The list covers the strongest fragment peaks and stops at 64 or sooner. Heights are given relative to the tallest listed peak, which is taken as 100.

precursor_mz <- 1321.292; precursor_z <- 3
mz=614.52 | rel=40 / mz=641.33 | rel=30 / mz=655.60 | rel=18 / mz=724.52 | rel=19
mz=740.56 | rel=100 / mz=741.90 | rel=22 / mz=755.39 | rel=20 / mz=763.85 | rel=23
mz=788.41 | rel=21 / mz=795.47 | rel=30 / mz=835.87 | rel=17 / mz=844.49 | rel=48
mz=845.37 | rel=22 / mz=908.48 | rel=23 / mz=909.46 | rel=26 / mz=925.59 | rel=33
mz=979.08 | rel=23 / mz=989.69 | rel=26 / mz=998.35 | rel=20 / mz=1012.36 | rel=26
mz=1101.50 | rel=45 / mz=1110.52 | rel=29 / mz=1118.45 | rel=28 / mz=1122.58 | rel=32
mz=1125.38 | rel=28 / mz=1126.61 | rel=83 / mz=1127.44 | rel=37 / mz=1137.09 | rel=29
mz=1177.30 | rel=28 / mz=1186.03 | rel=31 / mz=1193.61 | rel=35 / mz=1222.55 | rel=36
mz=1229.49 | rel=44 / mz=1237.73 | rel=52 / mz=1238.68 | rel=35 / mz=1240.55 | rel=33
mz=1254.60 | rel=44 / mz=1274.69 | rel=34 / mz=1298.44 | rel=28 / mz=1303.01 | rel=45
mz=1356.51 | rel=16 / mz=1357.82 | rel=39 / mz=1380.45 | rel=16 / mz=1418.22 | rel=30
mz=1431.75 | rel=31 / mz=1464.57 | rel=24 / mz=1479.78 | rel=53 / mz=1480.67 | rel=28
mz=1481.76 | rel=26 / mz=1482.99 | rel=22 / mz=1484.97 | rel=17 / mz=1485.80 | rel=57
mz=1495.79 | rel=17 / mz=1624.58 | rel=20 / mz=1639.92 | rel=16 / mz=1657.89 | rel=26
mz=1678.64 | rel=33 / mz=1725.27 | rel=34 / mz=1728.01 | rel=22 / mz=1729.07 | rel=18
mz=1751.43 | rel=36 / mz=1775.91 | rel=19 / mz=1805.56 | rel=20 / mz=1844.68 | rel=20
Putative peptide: FQALQQQQQQ[Deamidated]QQNQQQQNQQPQQQQQQQQNPK as its M+1 isotope, 15%; FQALQQQQQQ[Deamidated]QQNQQQQN[Deamidated]QQPQQQQQQQQNPK, 10%; FQALQQQQQ[Deamidated]QQQNQQ[Deamidated]QQNQQPQQQQQQQQNPK, 5%; FQALQQQQQQ[Deamidated]QQNQQQQNQQ[Deamidated]PQQQQQQQQNPK, 5%; another sequence or form, 65%
What each peak is (best match):
- 614.52: y5
- 998.35: y8
- 1126.61: y9
- 1254.60: y10
- 1479.78: y12
- 740.56: y12(2+)
- 925.59: y15(2+)
- 989.69: y16(2+)
- 1303.01: y21(2+)
- 1751.43: y28(2+)
- 844.49: b7
- 1229.49: b10
- 1357.82: b11
- 1485.80: b12
- 1728.01: b14
- 1418.22: b23(2+)
- 724.52: y6-18
- 845.37: b7 M+1
- 1127.44: y9 M+1
- 1480.67: y12 M+1
- 1729.07: b14 M+1

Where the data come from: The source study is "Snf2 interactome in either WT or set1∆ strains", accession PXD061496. Organism: Saccharomyces cerevisiae. Sample details: material: Snf2-GFP affinity purification; extract: GFP nanobody pull-down, in-gel trypsin digest. The digesting enzyme was trypsin. The mass spectrometer was Orbitrap Fusion. Fragment tolerance: 0.5 m/z.